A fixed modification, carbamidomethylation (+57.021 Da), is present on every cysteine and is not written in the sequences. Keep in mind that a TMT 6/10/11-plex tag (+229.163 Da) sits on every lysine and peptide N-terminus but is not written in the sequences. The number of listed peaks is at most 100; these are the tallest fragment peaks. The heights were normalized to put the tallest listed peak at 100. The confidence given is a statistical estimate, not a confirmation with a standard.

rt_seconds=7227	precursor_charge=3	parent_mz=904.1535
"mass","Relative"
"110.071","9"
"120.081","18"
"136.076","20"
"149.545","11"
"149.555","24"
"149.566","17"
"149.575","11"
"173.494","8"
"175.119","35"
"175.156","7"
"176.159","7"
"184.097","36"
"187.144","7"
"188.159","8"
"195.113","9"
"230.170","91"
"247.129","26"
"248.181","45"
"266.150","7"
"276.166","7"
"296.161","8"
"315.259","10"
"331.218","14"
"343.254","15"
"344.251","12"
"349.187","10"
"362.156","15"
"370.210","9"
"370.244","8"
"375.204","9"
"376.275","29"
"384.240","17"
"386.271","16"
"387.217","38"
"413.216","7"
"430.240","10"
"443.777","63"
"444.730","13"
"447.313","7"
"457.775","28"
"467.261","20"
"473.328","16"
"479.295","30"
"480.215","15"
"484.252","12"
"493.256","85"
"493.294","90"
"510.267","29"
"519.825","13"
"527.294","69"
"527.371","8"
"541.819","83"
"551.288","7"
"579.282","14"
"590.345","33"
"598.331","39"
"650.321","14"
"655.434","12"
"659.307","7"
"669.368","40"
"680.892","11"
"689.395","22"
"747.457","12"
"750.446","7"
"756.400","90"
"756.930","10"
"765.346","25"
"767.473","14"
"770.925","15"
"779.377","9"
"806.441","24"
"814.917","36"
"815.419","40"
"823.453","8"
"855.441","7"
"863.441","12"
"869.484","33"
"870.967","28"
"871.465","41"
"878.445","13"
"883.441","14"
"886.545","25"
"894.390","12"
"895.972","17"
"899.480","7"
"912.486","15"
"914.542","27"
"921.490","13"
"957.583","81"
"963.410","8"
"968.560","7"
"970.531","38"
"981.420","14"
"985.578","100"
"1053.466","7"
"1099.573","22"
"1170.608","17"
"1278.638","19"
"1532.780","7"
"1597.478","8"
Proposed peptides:
* RPLGNFAPPPTYAETLSAAPPASR (0.99)
Formula: C120[13C]4H193N32[15N]O35; Monoisotopic mass: 2709.4441 Da; Error: -2.0 ppm; Intensity explained: 59%
Annotated peaks:
120.081  Imm-F
136.076  Imm-Y
175.119  y1
195.113  int. PP
230.170  cleaved tag
266.150  int. APP
296.161  int. PPT
384.240  b5^2
386.271  b1
413.216  y4-NH3
430.240  y4
457.775  b6^2
493.294  b7^2
510.267  y5-NH3
527.294  y5
541.819  b8^2
590.345  b9^2
598.331  y6
659.307  int. PPTYAE
669.368  y7
689.395  b11^2
750.446  b5-NH3
756.400  y8
767.473  b5
770.925  b12^2
806.441  b13^2
814.917  y16^2
815.419  y16^2 isotope
863.441  y17^2
869.484  y9
870.967  b14^2
871.465  b14^2 isotope
886.545  a6
912.486  b15-H2O^2
914.542  b6
921.490  b15^2
957.583  a7
968.560  b7-NH3
970.531  y10
985.578  b7
1099.573  y11
1170.608  y12

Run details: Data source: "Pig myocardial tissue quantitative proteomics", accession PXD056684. Sample origin: Sus scrofa domesticus. Recorded for this sample: strain: Large White; material: myocardial tissue. Enzymatic digestion was performed using trypsin. Spectra from Orbitrap Fusion, fragmentation method HCD.